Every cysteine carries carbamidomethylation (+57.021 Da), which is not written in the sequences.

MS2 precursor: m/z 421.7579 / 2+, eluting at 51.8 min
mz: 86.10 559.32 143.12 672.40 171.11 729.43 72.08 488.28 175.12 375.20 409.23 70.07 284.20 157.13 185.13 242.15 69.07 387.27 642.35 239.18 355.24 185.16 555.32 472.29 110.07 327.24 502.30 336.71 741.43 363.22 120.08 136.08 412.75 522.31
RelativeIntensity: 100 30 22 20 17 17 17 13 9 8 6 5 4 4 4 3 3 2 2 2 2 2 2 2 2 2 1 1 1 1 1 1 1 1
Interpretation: IGLAIAER
Match confidence: confident
Monoisotopic mass: 841.5022 Da; Explained intensity: 83%; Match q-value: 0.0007; Measured neutral mass: 841.501 Da
Fragment ions:
175.12: y1
375.20: y3
488.28: y4
559.32: y5
672.40: y6
336.71: y6^2
729.43: y7
171.11: b2
284.20: b3
355.24: b4
143.12: a2
327.24: a4
412.75: parent-18^2
157.13: internal-LA-28
185.13: internal-LA
242.15: internal-GLA
86.10: imm. L/I

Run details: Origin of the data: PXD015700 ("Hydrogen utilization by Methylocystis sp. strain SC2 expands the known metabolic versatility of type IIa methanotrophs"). Species of origin: Methylocystis hydrogenophila. Protein digestion was performed with trypsin. Acquired on Q Exactive.